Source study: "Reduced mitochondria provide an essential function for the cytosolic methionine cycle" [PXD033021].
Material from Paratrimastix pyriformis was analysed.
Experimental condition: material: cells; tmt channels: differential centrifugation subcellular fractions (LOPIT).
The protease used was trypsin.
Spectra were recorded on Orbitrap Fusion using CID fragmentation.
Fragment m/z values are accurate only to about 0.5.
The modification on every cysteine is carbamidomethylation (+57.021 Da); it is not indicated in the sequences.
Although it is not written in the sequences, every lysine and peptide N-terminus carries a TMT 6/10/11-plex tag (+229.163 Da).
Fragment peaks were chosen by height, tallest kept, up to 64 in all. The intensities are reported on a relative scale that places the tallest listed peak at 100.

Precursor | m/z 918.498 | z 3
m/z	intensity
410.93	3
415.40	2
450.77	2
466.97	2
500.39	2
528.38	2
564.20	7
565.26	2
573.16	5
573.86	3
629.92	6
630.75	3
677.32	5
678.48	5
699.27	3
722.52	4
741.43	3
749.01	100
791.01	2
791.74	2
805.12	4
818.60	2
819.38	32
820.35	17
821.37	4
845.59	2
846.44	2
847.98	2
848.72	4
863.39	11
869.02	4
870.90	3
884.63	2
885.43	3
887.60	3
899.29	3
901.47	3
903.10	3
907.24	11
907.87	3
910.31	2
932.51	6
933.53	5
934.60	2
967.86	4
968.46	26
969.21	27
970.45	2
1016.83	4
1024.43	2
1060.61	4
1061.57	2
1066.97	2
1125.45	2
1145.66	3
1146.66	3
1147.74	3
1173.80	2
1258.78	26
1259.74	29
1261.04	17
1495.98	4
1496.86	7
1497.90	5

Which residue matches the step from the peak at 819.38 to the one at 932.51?
Peak-to-peak difference 113.13; matches leucine or isoleucine (L/I), residue mass 113.08.

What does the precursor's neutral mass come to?
2752.472 Da, where the mass equals 3 times (m/z − 1.00728).

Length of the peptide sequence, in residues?
Number of residues: 22.

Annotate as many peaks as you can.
[(722.52, "y4"), (819.38, "y5 +P"), (932.51, "y6 +L"), (1060.61, "y7 +Q"), (1173.80, "y8 +L"), (1495.98, "y12"), (805.12, "y13²⁺ +L"), (415.40, "b2 +NA"), (528.38, "b3 +I"), (1145.66, "b9"), (1258.78, "b10 +L"), (678.48, "b11²⁺ +P"), (791.01, "b14²⁺ +PGA"), (968.46, "b17²⁺ +LQL"), (500.39, "a3"), (820.35, "y5 M+1"), (1061.57, "y7 M+1")]

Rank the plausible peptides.
NAIGNMSVELPPGALQLPGCEK
Conf.: secure, 99%
Next best: none close

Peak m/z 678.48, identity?
At m/z 678.48: b11²⁺, corresponding to the first 11 residues (NAIGNMSVELP), charge 2+.

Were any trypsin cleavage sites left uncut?
Missed cleavages: none.

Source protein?
Narbonolide/10-deoxymethynolide synthase PikA1 (PAPYR_8948, A0ABQ8U9J5), residues 744 to 765.

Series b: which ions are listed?
b2, b3, b9, b10, b11, b14 and b17.